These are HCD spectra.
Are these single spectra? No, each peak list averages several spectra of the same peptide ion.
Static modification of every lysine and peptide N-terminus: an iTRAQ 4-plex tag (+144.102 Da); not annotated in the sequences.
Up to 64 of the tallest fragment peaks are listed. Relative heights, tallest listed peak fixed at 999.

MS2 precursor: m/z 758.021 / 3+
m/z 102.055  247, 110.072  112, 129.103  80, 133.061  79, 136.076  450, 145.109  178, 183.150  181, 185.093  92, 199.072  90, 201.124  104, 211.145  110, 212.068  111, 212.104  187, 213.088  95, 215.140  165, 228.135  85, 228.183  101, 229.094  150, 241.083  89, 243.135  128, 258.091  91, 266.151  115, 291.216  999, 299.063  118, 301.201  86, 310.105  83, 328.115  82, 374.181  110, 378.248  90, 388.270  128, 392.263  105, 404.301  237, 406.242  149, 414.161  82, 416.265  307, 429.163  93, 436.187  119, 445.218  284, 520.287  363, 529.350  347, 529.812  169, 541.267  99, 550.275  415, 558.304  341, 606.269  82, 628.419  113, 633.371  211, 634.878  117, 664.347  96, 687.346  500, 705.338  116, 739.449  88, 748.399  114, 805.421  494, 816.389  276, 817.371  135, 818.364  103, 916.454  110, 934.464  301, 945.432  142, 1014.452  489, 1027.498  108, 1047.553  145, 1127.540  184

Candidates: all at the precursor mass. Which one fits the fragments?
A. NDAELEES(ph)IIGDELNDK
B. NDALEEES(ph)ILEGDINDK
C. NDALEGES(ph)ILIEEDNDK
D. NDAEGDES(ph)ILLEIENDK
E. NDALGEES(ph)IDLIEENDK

Result: B, NDALEEES(ph)ILEGDINDK.

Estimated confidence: 99%
Peak annotations:
mz,ion
102.055,immonium E
145.109,tag ion
215.140,int(LE-CO)
228.135,int(IN)
243.135,int(LE)
291.216,y1
374.181,b2
406.242,y2
445.218,b3
520.287,y3
558.304,b4
633.371,y4
687.346,b5
748.399,y5
805.421,y6
816.389,b6
916.454,y7-H2O
934.464,y7
945.432,b7
1014.452,b8-H3PO4
1047.553,y8
1127.540,b9-H3PO4